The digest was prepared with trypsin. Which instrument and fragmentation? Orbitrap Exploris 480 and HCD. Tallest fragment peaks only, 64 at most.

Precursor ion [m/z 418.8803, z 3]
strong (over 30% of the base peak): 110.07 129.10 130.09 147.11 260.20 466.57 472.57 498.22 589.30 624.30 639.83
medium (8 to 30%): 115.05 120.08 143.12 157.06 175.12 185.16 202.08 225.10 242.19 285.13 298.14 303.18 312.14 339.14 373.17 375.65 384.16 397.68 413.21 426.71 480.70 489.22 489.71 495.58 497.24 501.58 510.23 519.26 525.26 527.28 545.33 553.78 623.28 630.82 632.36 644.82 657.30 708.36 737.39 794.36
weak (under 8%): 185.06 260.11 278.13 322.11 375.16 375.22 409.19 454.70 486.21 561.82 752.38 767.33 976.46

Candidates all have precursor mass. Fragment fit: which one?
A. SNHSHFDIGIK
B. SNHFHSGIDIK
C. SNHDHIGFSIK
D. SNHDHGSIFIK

B

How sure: 99%
Fragment ions: 147.11 is y1, 260.20 is y2, 375.22 is y3, 545.33 is y5, 632.36 is y6, 527.28 is y9^2, 202.08 is b2, 339.14 is b3, 486.21 is b4, 623.28 is b5, 312.14 is b5^2, 767.33 is b7, 384.16 is b7^2, 498.22 is b9^2, 129.10 is y1-H2O, 130.09 is y1-NH3, 242.19 is y2-H2O, 185.06 is b2-NH3, 322.11 is b3-NH3, 375.16 is b7-H2O^2, 375.65 is b7-NH3^2, 489.22 is b9-H2O^2, 489.71 is b9-NH3^2, 413.21 is parent-NH3^3, 225.10 is HS internal, 285.13 is HF internal, 373.17 is SGID internal, 110.07 is imm. H, 120.08 is imm. F